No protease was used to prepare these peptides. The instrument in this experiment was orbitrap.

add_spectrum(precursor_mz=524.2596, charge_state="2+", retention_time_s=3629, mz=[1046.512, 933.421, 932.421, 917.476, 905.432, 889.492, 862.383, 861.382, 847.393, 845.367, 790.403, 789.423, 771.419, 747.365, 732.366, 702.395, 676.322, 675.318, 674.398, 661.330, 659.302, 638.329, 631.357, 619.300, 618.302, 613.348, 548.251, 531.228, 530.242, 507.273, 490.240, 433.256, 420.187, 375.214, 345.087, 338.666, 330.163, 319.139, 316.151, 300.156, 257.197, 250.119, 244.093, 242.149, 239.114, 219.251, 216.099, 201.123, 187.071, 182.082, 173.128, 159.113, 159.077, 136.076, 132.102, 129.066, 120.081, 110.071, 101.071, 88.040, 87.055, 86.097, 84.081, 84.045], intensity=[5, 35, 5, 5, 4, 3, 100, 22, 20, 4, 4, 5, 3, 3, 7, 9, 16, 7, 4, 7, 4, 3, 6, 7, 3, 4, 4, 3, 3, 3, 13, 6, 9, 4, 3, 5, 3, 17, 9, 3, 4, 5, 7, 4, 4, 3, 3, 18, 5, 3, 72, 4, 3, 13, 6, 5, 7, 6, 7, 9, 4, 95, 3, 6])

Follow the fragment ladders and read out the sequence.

Precursor neutral mass is 1046.505 Da (m/z 524.2596, charge state 2+).

y ladder, starting at 19.018 for water plus a proton, read from the C-terminus:
y1 182.082: +163.064 = Y
y2 319.139: +137.057 = H
y3 420.187: +101.048 = T
y4 548.251: +128.064 = Q
y5 661.330: +113.079 = L/I
y6 732.366: +71.036 = A
y7 847.393: +115.027 = D
Final y -> MH+: 200.12 = a gap, perhaps L/I + S, or T + V

For the b series, read from the N-terminus and start from a proton (1.007):
b2 201.123: +200.116 = a gap, perhaps L/I + S, or T + V
b3 316.151: +115.028 = D

Result: [200.116 Da]DALQTHY, incomplete where a mass is shown. Read L as L or I.

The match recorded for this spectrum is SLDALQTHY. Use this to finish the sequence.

200.116 = SL (calculated 200.116)
Calculated mass 1046.503 Da; observed 1046.505 Da.

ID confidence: very strong, 99%
Identified fragments: 84.05 = Imm-Q-NH3; 86.10 = Imm-L/I; 88.04 = Imm-D; 101.07 = Imm-Q; 110.07 = Imm-H; 136.08 = Imm-Y; 159.08 = internal DA-CO; 173.13 = a2; 182.08 = y1; 187.07 = internal DA; 201.12 = b2; 239.11 = internal TH; 242.15 = internal LQ; 300.16 = internal LDA; 316.15 = b3; 319.14 = y2; 420.19 = y3; 548.25 = y4; 661.33 = y5; 732.37 = y6; 847.39 = y7